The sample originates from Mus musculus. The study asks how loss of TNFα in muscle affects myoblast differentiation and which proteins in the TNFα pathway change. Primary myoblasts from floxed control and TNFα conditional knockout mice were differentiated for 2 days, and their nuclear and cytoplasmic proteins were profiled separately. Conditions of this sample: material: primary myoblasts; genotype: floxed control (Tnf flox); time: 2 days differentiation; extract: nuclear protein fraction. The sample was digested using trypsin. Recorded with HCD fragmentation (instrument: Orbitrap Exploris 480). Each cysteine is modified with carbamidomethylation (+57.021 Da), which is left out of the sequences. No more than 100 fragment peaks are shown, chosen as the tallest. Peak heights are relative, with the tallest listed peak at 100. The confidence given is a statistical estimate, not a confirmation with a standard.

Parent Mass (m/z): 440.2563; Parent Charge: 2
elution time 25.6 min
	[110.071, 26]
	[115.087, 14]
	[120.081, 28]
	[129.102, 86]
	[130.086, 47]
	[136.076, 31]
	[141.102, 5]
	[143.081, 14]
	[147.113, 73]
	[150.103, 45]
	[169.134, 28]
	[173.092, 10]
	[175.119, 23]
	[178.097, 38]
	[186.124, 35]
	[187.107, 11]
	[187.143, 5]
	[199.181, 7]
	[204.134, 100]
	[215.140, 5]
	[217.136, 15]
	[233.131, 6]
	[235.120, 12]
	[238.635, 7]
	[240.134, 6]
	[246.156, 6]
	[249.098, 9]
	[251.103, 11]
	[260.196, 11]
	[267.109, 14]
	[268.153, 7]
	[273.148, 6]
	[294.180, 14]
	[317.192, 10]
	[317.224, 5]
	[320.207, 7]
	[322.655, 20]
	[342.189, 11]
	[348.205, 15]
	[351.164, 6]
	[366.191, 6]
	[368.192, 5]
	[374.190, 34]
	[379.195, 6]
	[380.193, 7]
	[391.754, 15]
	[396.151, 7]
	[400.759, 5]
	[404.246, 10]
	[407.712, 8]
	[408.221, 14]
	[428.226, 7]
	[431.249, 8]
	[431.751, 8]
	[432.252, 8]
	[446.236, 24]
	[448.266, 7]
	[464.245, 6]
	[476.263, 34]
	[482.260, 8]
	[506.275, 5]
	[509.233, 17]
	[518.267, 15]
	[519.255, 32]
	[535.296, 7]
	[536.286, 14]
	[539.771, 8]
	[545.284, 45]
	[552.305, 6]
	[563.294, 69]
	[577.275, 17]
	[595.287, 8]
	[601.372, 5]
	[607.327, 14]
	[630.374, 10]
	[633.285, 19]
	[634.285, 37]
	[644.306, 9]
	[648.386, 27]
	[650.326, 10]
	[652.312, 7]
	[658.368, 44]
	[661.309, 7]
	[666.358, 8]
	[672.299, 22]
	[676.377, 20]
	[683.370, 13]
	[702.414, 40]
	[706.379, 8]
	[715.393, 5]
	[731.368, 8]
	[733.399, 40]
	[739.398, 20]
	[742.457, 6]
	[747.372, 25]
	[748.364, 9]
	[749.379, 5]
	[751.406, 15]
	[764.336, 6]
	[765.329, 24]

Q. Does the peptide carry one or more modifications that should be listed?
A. No modification to report.

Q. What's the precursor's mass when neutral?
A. Applying (m/z − 1.00728) × 2 yields 878.498 Da.

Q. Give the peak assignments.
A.
147.113	y1 +K
260.196	y2 +L
317.224	y3 +G
432.252	y4 +D
751.406	y6 +RY
448.266	b3 +KRY
563.294	b4 +D
733.399	b6 +GL
129.102	y1-H2O
130.086	y1-NH3
545.284	b4-H2O
273.148	b4-H2O^2
715.393	b6-H2O
535.296	a4
431.249	p-H2O^2
136.076	imm. Y
431.751	p-H2O^2+i

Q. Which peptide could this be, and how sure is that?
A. KRYDGLK (95%)

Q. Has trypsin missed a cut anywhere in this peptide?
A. 2, C-terminal to K1 and R2.

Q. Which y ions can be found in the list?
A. y1, y2, y3, y4 and y6.

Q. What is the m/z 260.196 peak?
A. m/z 260.196 corresponds to y2, i.e. the last 2 residues (LK), charge 1+.